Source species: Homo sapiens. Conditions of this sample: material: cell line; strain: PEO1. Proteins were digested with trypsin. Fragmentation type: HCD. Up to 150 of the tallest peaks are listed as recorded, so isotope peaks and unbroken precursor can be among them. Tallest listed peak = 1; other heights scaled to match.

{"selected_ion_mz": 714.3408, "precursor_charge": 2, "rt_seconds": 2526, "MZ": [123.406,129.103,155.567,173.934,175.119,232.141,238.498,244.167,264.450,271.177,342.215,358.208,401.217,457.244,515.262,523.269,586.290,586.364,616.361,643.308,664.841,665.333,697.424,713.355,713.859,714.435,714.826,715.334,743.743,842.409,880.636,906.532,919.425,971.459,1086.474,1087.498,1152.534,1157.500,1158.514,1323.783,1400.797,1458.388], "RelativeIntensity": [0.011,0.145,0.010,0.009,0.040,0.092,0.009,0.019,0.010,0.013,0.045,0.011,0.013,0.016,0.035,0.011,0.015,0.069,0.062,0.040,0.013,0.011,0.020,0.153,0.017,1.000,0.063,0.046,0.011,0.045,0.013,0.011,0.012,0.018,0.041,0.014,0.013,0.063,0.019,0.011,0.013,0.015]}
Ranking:
1. AAKADEEPTPADGR [0.99]
Chemical formula: C58H94N18O24 | Intensity explained: 20% | Bonds covered: 8 of 13 | Source protein: Uncharacterized protein KIAA1143 (KIAA1143, Q96AT1) | Protein's organism: Homo sapiens
Assignments: y2+ (232.141), y11+ (1157.500), y8+ (842.409), b4+ (342.215), y10+ (1086.474), y12++ (643.308), y1+ (175.119), y5+ (515.262), y9+ (971.459), b5+ (457.244), b6+ (586.290), b3+ (271.177)